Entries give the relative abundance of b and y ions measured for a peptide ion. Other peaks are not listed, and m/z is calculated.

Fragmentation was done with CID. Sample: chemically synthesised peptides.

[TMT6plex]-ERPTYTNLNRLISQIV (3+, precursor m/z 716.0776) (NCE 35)
231.170,2 "y2"
359.229,1 "y3"
414.769,1 "y7^2"
438.742,1 "b5^2"
471.790,1 "y8^2"
489.266,2 "b6^2"
515.314,3 "b2"
528.332,1 "y9^2"
546.288,8 "b7^2"
585.354,3 "y10^2"
602.830,22 "b8^2"
612.367,2 "b3"
635.878,3 "y11^2"
659.851,6 "b9^2"
672.429,5 "y6"
717.409,1 "y12^2"
737.902,7 "b10^2"
794.444,4 "b11^2"
828.530,5 "y7"
850.986,21 "b12^2"
876.478,5 "b5"
894.510,15 "y15^2"
942.573,7 "y8"
958.531,100 "b14^2"
977.525,1 "b6"
1015.073,18 "b15^2"
1055.657,2 "y9"
1169.700,1 "y10"

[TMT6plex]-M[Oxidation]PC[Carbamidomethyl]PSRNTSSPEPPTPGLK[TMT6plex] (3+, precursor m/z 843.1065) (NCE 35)
376.276,11 "y1"
377.206,22 "b1"
469.797,67 "y7^2"
643.434,44 "y4"
744.482,11 "y5"
795.366,78 "b12^2"
938.587,100 "y7"
942.943,22 "b15^2"
947.515,11 "y16^2"
1067.630,11 "y8"
1076.057,89 "y18^2"

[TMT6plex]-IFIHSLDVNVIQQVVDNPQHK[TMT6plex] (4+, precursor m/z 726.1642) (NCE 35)
257.171,3 "y2^2"
343.254,4 "b1"
369.727,11 "y4^2"
376.276,20 "y1"
426.748,32 "y5^2"
470.795,8 "b6^2"
474.595,3 "y10^3"
484.262,5 "y6^2"
490.323,12 "b2"
512.289,3 "y11^3"
513.335,19 "y2"
528.308,77 "b7^2"
533.796,12 "y7^2"
583.327,2 "y13^3"
583.330,15 "y8^2"
603.407,35 "b3"
634.864,69 "b9^2"
641.393,7 "y3"
647.359,22 "y9^2"
654.692,4 "y15^3"
684.398,98 "b10^2"
692.386,5 "y16^3"
711.389,38 "y10^2"
738.446,17 "y4"
740.940,31 "b11^2"
767.083,6 "y18^3"
767.931,90 "y11^2"
804.969,25 "b12^2"
817.465,19 "y12^2"
827.498,4 "b5"
852.489,14 "y5"
853.801,7 "y20^3"
868.998,22 "b13^2"
874.486,100 "y13^2"
918.533,10 "b14^2"
924.020,25 "y14^2"
940.582,3 "b6"
967.516,12 "y6"
981.534,26 "y15^2"
1025.580,29 "b16^2"
1038.076,25 "y16^2"
1055.609,3 "b7"
1066.584,6 "y7"
1081.592,34 "y17^2"
1082.602,19 "b17^2"
1154.677,3 "b8"
1165.653,2 "y8"
1268.720,1 "b9"
1293.711,2 "y9"
1367.788,2 "b10"
1480.873,1 "b11"

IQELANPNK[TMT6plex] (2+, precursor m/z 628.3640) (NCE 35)
242.150,7 "b2"
351.211,1 "y4^2"
371.193,9 "b3"
376.276,13 "y1"
386.729,1 "y5^2"
443.271,6 "y6^2"
484.277,8 "b4"
490.319,8 "y2"
507.793,7 "y7^2"
555.314,18 "b5"
571.822,3 "y8^2"
587.371,100 "y3"
669.357,22 "b6"
701.414,35 "y4"
766.409,2 "b7"
772.451,14 "y5"
880.452,3 "b8"
885.536,6 "y6"
1014.578,5 "y7"

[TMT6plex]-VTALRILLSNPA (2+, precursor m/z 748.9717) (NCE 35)
301.151,6 "y3"
329.239,7 "b1"
430.286,3 "b2"
442.300,2 "b6^2"
498.842,4 "b7^2"
501.267,6 "y5"
555.384,9 "b8^2"
584.856,2 "y11^2"
598.900,13 "b9^2"
614.351,4 "y6"
655.922,100 "b10^2"
704.448,28 "b11^2"
727.435,9 "y7"
770.509,3 "b5"
883.593,6 "b6"
996.677,13 "b7"
1067.657,6 "y10"
1109.761,11 "b8"
1168.705,26 "y11"
1196.793,6 "b9"
1310.836,21 "b10"

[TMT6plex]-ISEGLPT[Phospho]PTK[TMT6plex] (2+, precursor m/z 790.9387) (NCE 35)
343.254,7 "b1"
376.276,19 "y1"
430.286,4 "b2"
477.323,2 "y2"
559.329,10 "b3"
574.376,100 "y3"
576.299,2 "y8^2"
616.350,11 "b4"
619.815,4 "y9^2"
729.434,74 "b5"
755.390,11 "y4"
826.487,2 "b6"
852.443,18 "y5"
965.527,1 "y6"
1007.501,3 "b7"
1022.548,4 "y7"
1205.602,2 "b9"
1238.623,4 "y9"

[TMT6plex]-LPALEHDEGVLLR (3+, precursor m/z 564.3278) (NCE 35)
175.119,5 "y1"
288.203,4 "y2"
343.254,19 "b1"
401.287,11 "y3"
440.307,1 "b2"
445.768,48 "b6^2"
500.355,5 "y4"
503.282,99 "b7^2"
511.344,30 "b3"
534.278,9 "y9^2"
557.377,32 "y5"
590.820,4 "y10^2"
596.314,19 "b9^2"
624.428,39 "b4"
626.338,3 "y11^2"
645.848,37 "b10^2"
674.865,22 "y12^2"
686.420,58 "y6"
702.390,15 "b11^2"
753.471,100 "b5"
758.932,6 "b12^2"
801.446,82 "y7"
938.505,18 "y8"
1067.548,3 "y9"

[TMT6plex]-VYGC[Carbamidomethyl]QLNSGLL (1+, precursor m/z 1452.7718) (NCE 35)
492.302,6 "b2"
549.323,3 "b3"
709.354,10 "b4"
837.413,31 "b5"
950.497,36 "b6"
1064.540,45 "b7"
1124.541,8 "y10"
1151.572,32 "b8"
1208.593,39 "b9"
1321.677,100 "b10"

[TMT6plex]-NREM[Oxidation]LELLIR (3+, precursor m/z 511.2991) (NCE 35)
175.119,25 "y1"
401.287,12 "y3"
445.242,12 "b5^2"
566.305,38 "b7^2"
622.847,100 "b8^2"
643.414,25 "y5"
679.389,38 "b9^2"

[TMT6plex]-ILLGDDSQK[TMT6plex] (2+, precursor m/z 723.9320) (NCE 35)
343.254,39 "b1"
376.276,16 "y1"
456.338,49 "b2"
504.334,5 "y2"
552.809,2 "y8^2"
569.422,46 "b3"
591.366,100 "y3"
626.444,9 "b4"
706.393,58 "y4"
741.471,51 "b5"
821.420,9 "y5"
856.498,75 "b6"
878.442,59 "y6"
943.530,4 "b7"
991.526,38 "y7"
1071.588,6 "b8"
1104.610,49 "y8"